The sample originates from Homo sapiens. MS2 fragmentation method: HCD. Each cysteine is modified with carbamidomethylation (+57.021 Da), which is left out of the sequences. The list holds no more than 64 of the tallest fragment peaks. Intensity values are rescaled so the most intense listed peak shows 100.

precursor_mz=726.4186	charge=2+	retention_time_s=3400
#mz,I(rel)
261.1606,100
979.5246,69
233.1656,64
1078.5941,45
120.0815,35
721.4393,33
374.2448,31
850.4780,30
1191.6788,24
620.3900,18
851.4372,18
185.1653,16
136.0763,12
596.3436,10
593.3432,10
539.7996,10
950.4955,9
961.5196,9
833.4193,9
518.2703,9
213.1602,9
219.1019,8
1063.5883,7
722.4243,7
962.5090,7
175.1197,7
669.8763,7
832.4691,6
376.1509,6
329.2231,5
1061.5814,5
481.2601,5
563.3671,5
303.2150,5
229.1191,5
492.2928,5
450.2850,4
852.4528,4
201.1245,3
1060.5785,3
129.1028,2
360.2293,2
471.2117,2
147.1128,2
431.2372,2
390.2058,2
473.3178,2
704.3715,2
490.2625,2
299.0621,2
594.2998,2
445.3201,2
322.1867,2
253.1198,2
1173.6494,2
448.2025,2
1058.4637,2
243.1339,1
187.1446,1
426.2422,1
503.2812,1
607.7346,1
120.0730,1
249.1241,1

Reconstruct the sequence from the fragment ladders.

Neutral precursor mass: 1450.823 Da, from m/z 726.4186 at charge 2+.

y fragments, read from the C-terminus, starting with one water and one proton (19.018):
y1 147.1128: +128.0950 = K
y2 303.2150: +156.1022 = R
y3 450.2850: +147.0700 = F
y4 563.3671: +113.0821 = L/I
y5 620.3900: +57.0229 = G
y6 721.4393: +101.0493 = T
y7 850.4780: +129.0387 = E
y8 979.5246: +129.0466 = E
y9 1078.5941: +99.0695 = V
y10 1191.6788: +113.0847 = L/I
Step from the final y ion to the whole peptide (MH+): 260.15 = tentatively F + L/I, order unknown

b series, read from the N-terminus, starting from a proton (1.007):
b2 261.1606: +260.1533 = tentatively F + L/I, order unknown
b3 374.2448: +113.0842 = L/I
b4 473.3178: +99.0730 = V

Reading, N- to C-terminus: (260.1533 Da)LVEETGLFRK (unresolved stretches are given as masses). Read L as L or I.

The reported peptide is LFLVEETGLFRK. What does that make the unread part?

260.1533 = LF (calculated 260.152)
Its calculated mass is 1450.818 Da, and the precursor gives 1450.823.

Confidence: almost certain, 99%
Identified fragments:
imm(F): 120.0815
y1-H2O: 129.1028
y1: 147.1128
internal LV-CO: 185.1653
internal VE-CO: 201.1245
internal LV: 213.1602
internal VE: 229.1191
a2: 233.1656
b2: 261.1606
y2: 303.2150
internal FLV: 360.2293
b3: 374.2448
a4: 445.3201
y3: 450.2850
b4: 473.3178
y8-H2O 2+: 481.2601
y8 2+: 490.2625
y9 2+: 539.7996
y4: 563.3671
y10 2+: 596.3436
y5: 620.3900
y11 2+: 669.8763
y6: 721.4393
y7-H2O: 832.4691
y7: 850.4780
y8-H2O: 961.5196
y8: 979.5246
y9-H2O: 1060.5785
y9: 1078.5941
y10: 1191.6788